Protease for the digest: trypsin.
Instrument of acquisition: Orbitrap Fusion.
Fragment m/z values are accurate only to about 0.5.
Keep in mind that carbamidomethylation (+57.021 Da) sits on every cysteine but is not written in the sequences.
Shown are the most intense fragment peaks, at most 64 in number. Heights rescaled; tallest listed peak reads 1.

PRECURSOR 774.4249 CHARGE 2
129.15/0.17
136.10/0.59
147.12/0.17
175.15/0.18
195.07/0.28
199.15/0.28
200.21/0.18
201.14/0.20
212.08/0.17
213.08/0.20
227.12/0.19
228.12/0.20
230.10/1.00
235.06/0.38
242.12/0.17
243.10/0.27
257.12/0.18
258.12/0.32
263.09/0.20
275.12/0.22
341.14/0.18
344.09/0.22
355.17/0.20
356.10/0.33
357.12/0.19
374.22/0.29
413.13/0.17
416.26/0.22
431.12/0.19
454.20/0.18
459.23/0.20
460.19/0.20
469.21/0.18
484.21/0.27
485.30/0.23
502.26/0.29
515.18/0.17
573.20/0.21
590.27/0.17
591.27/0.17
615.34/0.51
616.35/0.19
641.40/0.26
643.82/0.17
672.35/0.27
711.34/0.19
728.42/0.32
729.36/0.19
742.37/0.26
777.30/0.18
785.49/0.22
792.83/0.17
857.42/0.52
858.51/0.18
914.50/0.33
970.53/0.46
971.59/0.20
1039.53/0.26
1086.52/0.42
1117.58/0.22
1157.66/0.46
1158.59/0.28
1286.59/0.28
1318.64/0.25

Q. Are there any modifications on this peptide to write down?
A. No reportable modification.

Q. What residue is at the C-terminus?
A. Lysine [K].

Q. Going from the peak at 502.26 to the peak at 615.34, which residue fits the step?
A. Between the peaks lies a gap of 113.08, matching leucine or isoleucine (L/I), for which the residue mass is 113.08.

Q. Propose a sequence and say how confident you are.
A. TQNSFIEILQVQK (0.99)

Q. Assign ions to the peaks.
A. 147.12 -> y1 +K, 275.12 -> y2 +Q, 374.22 -> y3 +V, 502.26 -> y4 +Q, 615.34 -> y5 +L, 728.42 -> y6 +I, 857.42 -> y7 +E, 970.53 -> y8 +I, 1117.58 -> y9 +F, 1318.64 -> y11 +NS, 230.10 -> b2 +TQ, 344.09 -> b3 +N, 431.12 -> b4 +S, 257.12 -> y2-18, 258.12 -> y2-17, 356.10 -> y3-18, 484.21 -> y4-18, 212.08 -> b2-18, 213.08 -> b2-17, 413.13 -> b4-18, 616.35 -> y5 isotope, 729.36 -> y6 isotope, 858.51 -> y7 isotope, 971.59 -> y8 isotope